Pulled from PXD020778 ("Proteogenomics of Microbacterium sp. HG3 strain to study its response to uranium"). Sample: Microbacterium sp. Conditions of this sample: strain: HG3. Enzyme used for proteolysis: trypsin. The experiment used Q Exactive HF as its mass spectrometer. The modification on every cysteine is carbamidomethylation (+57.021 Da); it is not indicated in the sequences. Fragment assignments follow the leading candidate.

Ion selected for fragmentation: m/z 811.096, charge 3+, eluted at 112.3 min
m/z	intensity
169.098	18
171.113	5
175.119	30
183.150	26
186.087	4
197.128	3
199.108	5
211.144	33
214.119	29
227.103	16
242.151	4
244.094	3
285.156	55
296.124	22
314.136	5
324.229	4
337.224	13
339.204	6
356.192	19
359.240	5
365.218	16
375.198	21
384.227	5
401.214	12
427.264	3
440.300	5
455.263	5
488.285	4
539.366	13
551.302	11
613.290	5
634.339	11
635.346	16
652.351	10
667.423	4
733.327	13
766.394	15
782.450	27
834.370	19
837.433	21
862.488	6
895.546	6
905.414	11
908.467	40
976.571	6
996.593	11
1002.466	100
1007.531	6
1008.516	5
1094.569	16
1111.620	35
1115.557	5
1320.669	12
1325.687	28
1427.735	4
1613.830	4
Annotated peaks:
- 175.119: y1
- 359.240: y3
- 488.285: y4
- 635.346: y5
- 766.394: y6
- 837.433: y7
- 908.467: y8
- 1007.531: y9
- 1094.569: y10
- 1320.669: y12
- 440.300: b4
- 539.366: b5
- 667.423: b7
- 782.450: b8
- 895.546: b9
- 996.593: b10
- 1111.620: b11
- 242.151: int VAA
- 244.094: int GAD
- 296.124: int TDP-H2O
- 314.136: int TDP
Suggested sequence: RALVVGADLTDPESVAAMFEAIR
Confidence: 99%
Competing matches: nothing close
Modified residues: none | Formula: C106H175N29O34S | Calculated mass: 2430.2577 Da | Share of listed intensity explained: 36% | Neutral mass: 2430.266 Da | Order not shown by the fragments: R1-V4, G6-A7, P12-E13, A21-I22